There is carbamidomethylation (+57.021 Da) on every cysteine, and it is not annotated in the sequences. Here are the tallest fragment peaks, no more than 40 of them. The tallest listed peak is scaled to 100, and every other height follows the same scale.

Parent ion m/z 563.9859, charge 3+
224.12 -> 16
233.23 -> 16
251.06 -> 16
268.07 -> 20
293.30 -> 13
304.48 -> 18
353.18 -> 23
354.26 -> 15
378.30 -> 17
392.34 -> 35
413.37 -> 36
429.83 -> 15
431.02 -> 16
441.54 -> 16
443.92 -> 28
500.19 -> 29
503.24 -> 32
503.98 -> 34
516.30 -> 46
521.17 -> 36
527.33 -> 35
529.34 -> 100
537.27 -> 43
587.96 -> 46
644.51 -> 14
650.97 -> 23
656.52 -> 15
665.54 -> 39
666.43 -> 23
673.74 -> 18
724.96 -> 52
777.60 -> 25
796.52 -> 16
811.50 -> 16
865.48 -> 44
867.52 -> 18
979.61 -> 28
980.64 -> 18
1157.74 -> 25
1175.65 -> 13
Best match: LKHHPVLAQYLEGGK, near certain, 99%
Modifications: none
Elemental formula: C78H124N22O20
Bond coverage: 6 of 14
Precursor neutral mass: 1688.936 Da
Order taken from the database: L1-K2, P5-L7, A8-Y10, E12-K15
Assigned peaks:
- y13²⁺, 724.96
- b4, 516.30
- y11²⁺, 587.96
- y8, 865.48
- b7²⁺, 413.37
- b9-H2O²⁺, 503.98
- y5, 503.24
- b11²⁺, 650.97
- b2-H2O, 224.12
- y12²⁺, 656.52

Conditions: Digest: trypsin. Spectra from LTQ Orbitrap Velos. The fragment scans are low resolution (about ±0.5 m/z).